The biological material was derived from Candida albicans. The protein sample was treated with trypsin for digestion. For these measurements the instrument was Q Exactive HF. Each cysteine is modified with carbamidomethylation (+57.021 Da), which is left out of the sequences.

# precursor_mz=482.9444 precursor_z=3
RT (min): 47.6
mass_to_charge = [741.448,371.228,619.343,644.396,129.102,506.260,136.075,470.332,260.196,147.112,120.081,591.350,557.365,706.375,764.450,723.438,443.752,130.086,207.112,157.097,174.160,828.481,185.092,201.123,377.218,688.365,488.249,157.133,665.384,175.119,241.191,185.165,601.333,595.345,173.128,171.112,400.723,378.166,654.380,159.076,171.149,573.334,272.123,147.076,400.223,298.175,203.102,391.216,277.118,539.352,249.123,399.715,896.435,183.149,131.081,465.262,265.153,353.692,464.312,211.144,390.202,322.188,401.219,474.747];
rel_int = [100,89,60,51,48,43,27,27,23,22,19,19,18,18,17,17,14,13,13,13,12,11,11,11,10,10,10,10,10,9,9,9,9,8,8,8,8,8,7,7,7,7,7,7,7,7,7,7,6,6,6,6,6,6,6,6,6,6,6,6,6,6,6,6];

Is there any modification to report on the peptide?
No, none to report.

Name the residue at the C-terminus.
Lysine, written K.

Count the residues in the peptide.
13 residues in total.

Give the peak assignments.
147.112  y1
260.196  y2
470.332  y4
557.365  y5
644.396  y6
741.448  y7
371.228  y7 2+
828.481  y8
377.218  b3
506.260  b4
619.343  b5
706.375  b6
353.692  b6 2+
129.102  y1-H2O
130.086  y1-NH3
539.352  y5-H2O
723.438  y7-H2O
488.249  b4-H2O
601.333  b5-H2O
688.365  b6-H2O
591.350  a5
157.097  SP-CO internal
173.128  IS-CO internal
183.149  PI-CO internal
185.092  SP internal
201.123  IS internal
211.144  PI internal
249.123  TF internal
272.123  SPS internal
277.118  FE internal
298.175  ISP internal
378.166  TFE internal
390.202  FEI internal
595.345  PSSPII internal
120.081  imm(F)

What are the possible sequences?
{"KTFEISPSSPIIK": "secure"}

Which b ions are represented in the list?
b3, b4, b5 and b6.

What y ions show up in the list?
y1, y2, y4, y5, y6, y7 and y8.

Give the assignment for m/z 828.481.
At m/z 828.481: y8, corresponding to the last 8 residues (SPSSPIIK), charge 1+.

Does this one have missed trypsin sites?
1 missed, following K1.